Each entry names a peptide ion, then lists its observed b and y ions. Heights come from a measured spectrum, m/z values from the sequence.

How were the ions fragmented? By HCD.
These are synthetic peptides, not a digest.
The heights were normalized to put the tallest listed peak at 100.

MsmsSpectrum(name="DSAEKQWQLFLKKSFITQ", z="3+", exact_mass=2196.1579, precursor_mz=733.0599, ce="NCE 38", ms2=[(147.076,100,"y1"),(203.066,21,"b2"),(248.124,58,"y2"),(274.103,8,"b3"),(403.146,14,"b4"),(423.193,5,"b7²⁺"),(487.222,6,"b8²⁺"),(531.241,7,"b5"),(556.329,3,"y9²⁺"),(659.299,32,"b6"),(723.404,7,"y6"),(801.936,3,"b13²⁺"),(845.379,16,"b7"),(851.499,7,"y7"),(964.583,5,"y8"),(973.437,10,"b8"),(1086.521,5,"b9"),(1111.651,4,"y9")])

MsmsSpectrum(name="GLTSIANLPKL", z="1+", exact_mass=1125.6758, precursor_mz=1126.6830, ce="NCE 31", ms2=[(272.160,29,"b3"),(357.250,100,"y3"),(470.334,36,"y4"),(472.277,18,"b5"),(584.377,52,"y5"),(655.414,60,"y6"),(657.357,41,"b7"),(770.441,94,"b8")])

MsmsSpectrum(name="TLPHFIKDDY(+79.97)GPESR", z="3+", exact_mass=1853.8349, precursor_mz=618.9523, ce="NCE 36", ms2=[(175.119,83,"y1"),(215.139,48,"b2"),(262.151,82,"y2"),(488.246,26,"y4"),(545.268,64,"y5"),(573.727,73,"y9²⁺"),(630.269,18,"y10²⁺"),(703.803,100,"y11²⁺"),(772.332,74,"y12²⁺"),(788.297,47,"y6"),(820.859,61,"y13²⁺"),(903.324,51,"y7"),(1018.351,58,"y8"),(1146.446,46,"y9")])

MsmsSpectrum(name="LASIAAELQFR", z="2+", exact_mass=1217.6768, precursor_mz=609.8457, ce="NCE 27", ms2=[(175.119,4,"y1"),(185.128,33,"b2"),(272.160,37,"b3"),(322.187,9,"y2"),(385.245,6,"b4"),(417.727,4,"y7²⁺"),(450.246,13,"y3"),(456.282,6,"b5"),(474.269,3,"y8²⁺"),(517.785,4,"y9²⁺"),(527.319,2,"b6"),(553.304,1,"y10²⁺"),(563.330,20,"y4"),(656.361,2,"b7"),(692.373,29,"y5"),(763.410,65,"y6"),(834.447,100,"y7"),(947.531,13,"y8"),(1034.563,32,"y9"),(1105.600,6,"y10")])

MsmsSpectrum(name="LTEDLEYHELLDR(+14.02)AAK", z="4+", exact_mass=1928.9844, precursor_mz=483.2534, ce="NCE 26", ms2=[(147.113,4,"y1"),(215.139,24,"b2"),(230.156,3,"y4²⁺"),(344.211,2,"y6²⁺"),(356.205,2,"y9³⁺"),(400.753,3,"y7²⁺"),(410.559,7,"y10³⁺"),(453.574,3,"y11³⁺"),(459.209,2,"b4"),(459.304,4,"y4"),(465.274,5,"y8²⁺"),(491.268,15,"y12³⁺"),(529.611,17,"y13³⁺"),(533.804,20,"y9²⁺"),(572.625,15,"y14³⁺"),(574.331,4,"y5"),(595.300,2,"b15³⁺"),(606.307,50,"y15³⁺"),(615.336,36,"y10²⁺"),(679.857,38,"y11²⁺"),(687.415,5,"y6"),(736.399,35,"y12²⁺"),(793.912,100,"y13²⁺"),(800.499,3,"y7"),(858.434,13,"y14²⁺"),(929.541,3,"y8")])

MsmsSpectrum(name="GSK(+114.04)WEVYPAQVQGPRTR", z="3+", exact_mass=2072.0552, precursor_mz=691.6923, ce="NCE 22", ms2=[(387.199,30,"b3"),(555.312,22,"y10²⁺"),(573.278,16,"b4"),(636.844,38,"y11²⁺"),(680.338,8,"b11²⁺"),(686.378,62,"y12²⁺"),(702.321,9,"b5"),(750.900,74,"y13²⁺"),(801.389,8,"b6"),(843.939,100,"y14²⁺"),(964.452,5,"b7"),(965.008,2,"y15²⁺")])